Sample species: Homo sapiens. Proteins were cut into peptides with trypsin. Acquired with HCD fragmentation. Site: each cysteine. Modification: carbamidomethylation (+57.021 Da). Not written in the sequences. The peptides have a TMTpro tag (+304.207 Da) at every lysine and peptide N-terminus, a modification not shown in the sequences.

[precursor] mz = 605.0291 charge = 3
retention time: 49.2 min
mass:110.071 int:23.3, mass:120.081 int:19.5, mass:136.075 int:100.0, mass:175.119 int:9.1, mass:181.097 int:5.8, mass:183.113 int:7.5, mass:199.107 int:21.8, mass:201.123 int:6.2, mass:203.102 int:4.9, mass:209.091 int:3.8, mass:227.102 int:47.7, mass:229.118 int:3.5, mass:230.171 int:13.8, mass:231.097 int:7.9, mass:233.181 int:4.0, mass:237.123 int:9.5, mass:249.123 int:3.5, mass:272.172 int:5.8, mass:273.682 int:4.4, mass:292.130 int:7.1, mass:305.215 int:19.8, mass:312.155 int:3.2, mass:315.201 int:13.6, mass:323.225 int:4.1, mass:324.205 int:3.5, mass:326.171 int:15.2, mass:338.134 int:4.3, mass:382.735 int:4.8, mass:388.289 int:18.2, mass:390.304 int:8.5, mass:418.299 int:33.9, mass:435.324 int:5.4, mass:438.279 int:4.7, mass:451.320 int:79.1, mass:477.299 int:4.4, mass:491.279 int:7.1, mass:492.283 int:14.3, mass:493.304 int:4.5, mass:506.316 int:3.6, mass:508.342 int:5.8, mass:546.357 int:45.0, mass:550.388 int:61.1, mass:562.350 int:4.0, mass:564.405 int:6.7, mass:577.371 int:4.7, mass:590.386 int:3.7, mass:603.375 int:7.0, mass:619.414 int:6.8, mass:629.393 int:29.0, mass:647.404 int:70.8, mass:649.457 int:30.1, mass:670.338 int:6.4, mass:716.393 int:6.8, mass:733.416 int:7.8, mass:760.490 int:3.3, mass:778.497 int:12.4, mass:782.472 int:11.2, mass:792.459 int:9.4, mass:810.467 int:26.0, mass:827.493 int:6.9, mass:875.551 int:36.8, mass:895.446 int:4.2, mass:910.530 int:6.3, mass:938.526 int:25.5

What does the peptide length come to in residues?
Length: 10 residues.

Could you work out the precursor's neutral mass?
Mass (neutral) 1812.065 Da, computed as (m/z − 1.00728) × 3.

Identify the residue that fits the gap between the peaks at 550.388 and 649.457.
Observed 99.069, residue mass 99.068, matched to valine (V).

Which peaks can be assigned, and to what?
136.075 imm Y
451.320 y1
647.404 b3
550.388 y2
227.102 int PE
546.357 b2
875.551 y5
418.299 b1
649.457 y3
629.393 b3-H2O
810.467 b4
938.526 b5
199.107 int PE-CO
305.215 whole tag
326.171 int PEV
778.497 y4
782.472 a4
792.459 b4-H2O
390.304 a1
292.130 int YQ
619.414 a3
910.530 a5
201.123 int EV-CO
438.279 y5++
493.304 y6-H2O++
209.091 int PE-H2O
229.118 int EV
760.490 y4-H2O

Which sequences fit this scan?
LQTYQPEVVK - secure

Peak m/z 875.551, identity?
At m/z 875.551 the ion is y5, which denotes the last 5 residues (PEVVK), charge 1+.

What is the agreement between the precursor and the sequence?
Error +0.7 ppm vs. calculated m/z 605.0287.

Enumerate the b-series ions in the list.
b1, b2, b3, b4 and b5.

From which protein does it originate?
Nuclear receptor corepressor 1 (NCOR1, O75376), residues 1989 to 1998.